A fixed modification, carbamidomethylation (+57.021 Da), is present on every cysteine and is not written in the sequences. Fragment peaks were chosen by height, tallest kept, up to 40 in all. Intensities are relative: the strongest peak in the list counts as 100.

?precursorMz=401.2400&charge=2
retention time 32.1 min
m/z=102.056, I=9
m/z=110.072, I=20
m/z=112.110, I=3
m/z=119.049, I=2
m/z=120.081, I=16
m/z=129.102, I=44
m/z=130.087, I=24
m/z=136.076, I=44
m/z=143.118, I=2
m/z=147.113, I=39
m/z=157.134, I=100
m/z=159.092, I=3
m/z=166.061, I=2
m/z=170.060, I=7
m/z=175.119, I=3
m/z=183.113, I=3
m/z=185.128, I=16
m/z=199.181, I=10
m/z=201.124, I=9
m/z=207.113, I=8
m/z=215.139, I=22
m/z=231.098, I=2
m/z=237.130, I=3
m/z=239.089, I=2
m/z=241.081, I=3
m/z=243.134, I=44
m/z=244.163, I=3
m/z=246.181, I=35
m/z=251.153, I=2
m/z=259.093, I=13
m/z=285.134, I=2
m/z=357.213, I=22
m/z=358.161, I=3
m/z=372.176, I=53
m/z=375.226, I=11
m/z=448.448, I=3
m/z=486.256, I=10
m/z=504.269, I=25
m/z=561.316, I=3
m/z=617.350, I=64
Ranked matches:
#1 AILEEVK	0.99
Modifications: none
Elemental formula: C36H64N8O12
Calculated mass: 800.4644 Da
Explained intensity: 78%
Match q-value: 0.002
Neutral mass: 800.465 Da
Residues the ladder does not order: A1-I2
Peaks accounted for: imm(E) at 102.056 | y1-H2O at 129.102 | y1-NH3 at 130.087 | y1 at 147.113 | a2 at 157.134 | b2 at 185.128 | int(LE-CO) at 215.139 | int(EE-CO) at 231.098 | int(EE-H2O) at 241.081 | int(LE) at 243.134 | y2 at 246.181 | int(EE) at 259.093 | y3-H2O at 357.213 | int(EEV) at 358.161 | int(LEE) at 372.176 | y3 at 375.226 | y4-H2O at 486.256 | y4 at 504.269 | y5 at 617.350

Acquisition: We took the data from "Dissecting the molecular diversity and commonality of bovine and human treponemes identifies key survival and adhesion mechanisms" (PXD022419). Experimental condition: organism: Treponema pedis; material: cell pellet. Protease: trypsin. MS used: Q Exactive.